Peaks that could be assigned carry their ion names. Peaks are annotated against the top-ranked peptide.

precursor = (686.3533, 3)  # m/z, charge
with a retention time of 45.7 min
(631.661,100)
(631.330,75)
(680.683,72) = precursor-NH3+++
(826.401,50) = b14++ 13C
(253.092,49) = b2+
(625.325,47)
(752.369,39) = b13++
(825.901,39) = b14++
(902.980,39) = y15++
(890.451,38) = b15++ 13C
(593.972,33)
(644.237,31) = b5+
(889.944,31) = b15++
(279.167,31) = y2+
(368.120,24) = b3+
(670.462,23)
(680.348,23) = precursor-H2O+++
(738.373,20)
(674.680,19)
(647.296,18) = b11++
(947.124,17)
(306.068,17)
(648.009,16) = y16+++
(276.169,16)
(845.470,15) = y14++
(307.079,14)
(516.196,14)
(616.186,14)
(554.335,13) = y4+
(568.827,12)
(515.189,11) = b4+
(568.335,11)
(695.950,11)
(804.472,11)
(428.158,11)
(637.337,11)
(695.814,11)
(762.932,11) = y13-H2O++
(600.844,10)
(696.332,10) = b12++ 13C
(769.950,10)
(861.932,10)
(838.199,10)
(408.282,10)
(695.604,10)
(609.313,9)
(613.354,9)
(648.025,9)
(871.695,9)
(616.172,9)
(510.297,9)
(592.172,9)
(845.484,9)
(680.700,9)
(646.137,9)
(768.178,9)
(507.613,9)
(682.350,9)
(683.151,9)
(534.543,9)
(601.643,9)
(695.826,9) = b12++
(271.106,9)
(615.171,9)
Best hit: DHDFEPLRPGEPIFKLF
Confidence in the match: 99%
Molecular formula: C98H141N23O26; Intensity explained: 45%; Backbone bonds with an ion: 10 of 16; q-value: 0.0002; Protein: N-acyl-aromatic-L-amino acid amidohydrolase (carboxylate-forming) (Acy3, Q91XE4); Neutral mass: 2056.038 Da; Order not fixed by the main ion series: P6-E11, L16-F17

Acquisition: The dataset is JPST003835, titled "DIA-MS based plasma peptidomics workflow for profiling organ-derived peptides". The origin of the sample is Mus musculus. Recorded for this sample: material: kidney; extract: endogenous peptide extract. Was there a digestion step? No, the peptides were measured without protease treatment. The data come from timsTOF HT.